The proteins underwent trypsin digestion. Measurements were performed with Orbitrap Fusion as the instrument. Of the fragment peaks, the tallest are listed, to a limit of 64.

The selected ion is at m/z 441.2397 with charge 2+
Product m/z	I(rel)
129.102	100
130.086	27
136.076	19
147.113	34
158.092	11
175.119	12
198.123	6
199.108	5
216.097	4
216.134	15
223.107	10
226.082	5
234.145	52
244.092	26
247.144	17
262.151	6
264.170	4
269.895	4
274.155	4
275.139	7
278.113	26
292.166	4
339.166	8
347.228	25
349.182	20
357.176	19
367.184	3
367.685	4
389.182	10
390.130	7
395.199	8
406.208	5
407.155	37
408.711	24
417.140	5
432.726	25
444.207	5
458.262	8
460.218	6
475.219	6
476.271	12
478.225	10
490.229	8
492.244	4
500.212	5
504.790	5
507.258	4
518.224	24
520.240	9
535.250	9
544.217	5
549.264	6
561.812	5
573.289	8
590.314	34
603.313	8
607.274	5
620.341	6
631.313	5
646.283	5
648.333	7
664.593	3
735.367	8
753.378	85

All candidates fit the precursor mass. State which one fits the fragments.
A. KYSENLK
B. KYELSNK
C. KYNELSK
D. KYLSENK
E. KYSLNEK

KYNELSK (C). Matched b and y ions stand at 5 for A, 5 for B, 11 for C, 5 for D and 5 for E.

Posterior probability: 0.99
Peak identities: 147.113 -> y1, 234.145 -> y2, 347.228 -> y3, 476.271 -> y4, 590.314 -> y5, 753.378 -> y6, 292.166 -> b2, 406.208 -> b3, 535.250 -> b4, 648.333 -> b5, 735.367 -> b6, 129.102 -> y1-H2O, 130.086 -> y1-NH3, 216.134 -> y2-H2O, 458.262 -> y4-H2O, 573.289 -> y5-NH3, 274.155 -> b2-H2O, 275.139 -> b2-NH3, 389.182 -> b3-NH3, 518.224 -> b4-NH3, 631.313 -> b5-NH3, 264.170 -> a2, 507.258 -> a4, 620.341 -> a5, 432.726 -> prec-NH3^2+, 216.097 -> internal NE-CO, 226.082 -> internal NE-H2O, 244.092 -> internal NE, 278.113 -> internal YN, 339.166 -> internal NEL-H2O, 357.176 -> internal NEL, 407.155 -> internal YNE, 444.207 -> internal NELS, 520.240 -> internal YNEL, 136.076 -> imm. Y
Apparently also in the isolation window: M(ox)AHTSLNAESSR (3+), giving 175.119 -> y1, 262.151 -> y2, 349.182 -> y3, 478.225 -> y4, 544.217 -> b5, 549.264 -> y5